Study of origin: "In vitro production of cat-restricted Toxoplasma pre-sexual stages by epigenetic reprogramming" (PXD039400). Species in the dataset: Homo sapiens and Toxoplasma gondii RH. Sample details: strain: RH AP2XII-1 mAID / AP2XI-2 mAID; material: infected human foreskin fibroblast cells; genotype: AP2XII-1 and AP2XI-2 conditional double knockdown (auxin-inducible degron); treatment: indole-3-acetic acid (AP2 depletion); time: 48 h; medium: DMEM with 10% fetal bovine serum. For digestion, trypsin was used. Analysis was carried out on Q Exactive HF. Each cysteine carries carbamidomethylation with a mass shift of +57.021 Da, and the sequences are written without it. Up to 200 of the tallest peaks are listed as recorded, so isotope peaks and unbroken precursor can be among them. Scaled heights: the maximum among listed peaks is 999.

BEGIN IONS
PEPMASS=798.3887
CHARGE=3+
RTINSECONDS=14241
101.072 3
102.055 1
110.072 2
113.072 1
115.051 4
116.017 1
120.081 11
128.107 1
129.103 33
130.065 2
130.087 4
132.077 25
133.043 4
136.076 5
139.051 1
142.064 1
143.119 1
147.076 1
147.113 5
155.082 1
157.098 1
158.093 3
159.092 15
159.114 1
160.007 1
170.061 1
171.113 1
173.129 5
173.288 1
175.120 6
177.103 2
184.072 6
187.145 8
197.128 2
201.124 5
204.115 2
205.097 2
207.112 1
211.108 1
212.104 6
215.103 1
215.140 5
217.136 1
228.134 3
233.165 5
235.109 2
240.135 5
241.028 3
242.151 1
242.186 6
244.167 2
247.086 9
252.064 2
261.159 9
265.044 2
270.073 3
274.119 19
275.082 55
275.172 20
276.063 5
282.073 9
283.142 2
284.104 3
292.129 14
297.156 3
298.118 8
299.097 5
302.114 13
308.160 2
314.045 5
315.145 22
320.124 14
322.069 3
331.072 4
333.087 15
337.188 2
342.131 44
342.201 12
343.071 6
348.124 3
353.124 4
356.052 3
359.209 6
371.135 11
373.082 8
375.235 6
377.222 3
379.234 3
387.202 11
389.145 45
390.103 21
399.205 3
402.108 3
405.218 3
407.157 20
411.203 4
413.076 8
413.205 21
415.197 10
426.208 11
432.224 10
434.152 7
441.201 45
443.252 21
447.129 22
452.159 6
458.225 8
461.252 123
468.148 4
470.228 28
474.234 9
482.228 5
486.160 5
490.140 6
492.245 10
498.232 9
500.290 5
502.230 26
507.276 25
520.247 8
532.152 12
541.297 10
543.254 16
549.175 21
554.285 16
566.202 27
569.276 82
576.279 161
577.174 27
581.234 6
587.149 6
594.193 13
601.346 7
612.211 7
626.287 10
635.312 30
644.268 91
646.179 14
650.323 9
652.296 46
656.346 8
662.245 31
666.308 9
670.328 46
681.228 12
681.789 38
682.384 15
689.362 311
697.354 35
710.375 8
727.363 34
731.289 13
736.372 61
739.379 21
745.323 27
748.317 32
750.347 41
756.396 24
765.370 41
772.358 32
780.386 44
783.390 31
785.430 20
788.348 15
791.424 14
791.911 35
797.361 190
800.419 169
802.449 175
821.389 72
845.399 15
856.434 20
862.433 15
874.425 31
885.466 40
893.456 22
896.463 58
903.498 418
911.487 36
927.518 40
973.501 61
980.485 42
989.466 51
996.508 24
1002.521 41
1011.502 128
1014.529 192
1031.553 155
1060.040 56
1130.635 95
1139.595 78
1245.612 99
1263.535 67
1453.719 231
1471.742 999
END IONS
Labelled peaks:
* 147.113 = y1 +K
* 275.172 = y2 +Q
* 461.252 = y3 +W
* 576.279 = y4 +D
* 689.362 = y5 +L
* 802.449 = y6 +I
* 903.498 = y7 +T
* 1031.553 = y8 +Q
* 1130.635 = y9 +V
* 1471.742 = y12 +PED
* 736.372 = y12++
* 800.419 = y13++ +K
* 1002.521 = y17++
* 1060.040 = y18++ +D
* 275.082 = b2 +NC
* 390.103 = b3 +D
* 447.129 = b4 +G
* 594.193 = b5 +F
* 681.228 = b6 +S
* 1263.535 = b11
* 129.103 = y1-H2O
* 130.087 = y1-NH3
* 785.430 = y6-NH3
* 443.252 = y7-H2O++
* 1014.529 = y8-NH3
* 507.276 = y8-H2O++
* 1453.719 = y12-H2O
* 727.363 = y12-H2O++
* 791.424 = y13-H2O++
* 791.911 = y13-NH3++
* 373.082 = b3-NH3
* 577.174 = b5-NH3
* 247.086 = a2
* 566.202 = a5
* 173.129 = SI-CO internal
* 177.103 = GF-CO internal
* 187.145 = TI-CO internal
* 197.128 = TI-H2O internal
* 201.124 = SI internal
* 205.097 = GF internal
* 207.112 = FS-CO internal
* 215.103 = DV internal
* 215.140 = TI internal
* 228.134 = VQ internal
* 235.109 = FS internal
* 242.186 = IK internal
* 274.119 = DW-CO internal
* 276.063 = CD internal
* 292.129 = GFS internal
* 302.114 = DW internal
* 315.145 = WQ internal
* 320.124 = DGF internal
* 333.087 = CDG internal
* 342.131 = PED internal
* 342.201 = ILD internal
* 407.157 = DGFS internal
* 415.197 = LDW internal
* 441.201 = PEDV internal
* 470.228 = KPED internal
* 543.254 = LDWQ internal
* 101.072 = immonium Q
* 102.055 = immonium E
* 120.081 = immonium F
* 133.043 = immonium C(cam)
* 159.092 = immonium W
Likeliest peptide: NCDGFSIKPEDVQTILDWQK
ID confidence: 0.99
Mods: only the fixed ones | Formula: C105H161N27O35S | Error: +3.1 ppm | Cleavages seen: 16 of 19 | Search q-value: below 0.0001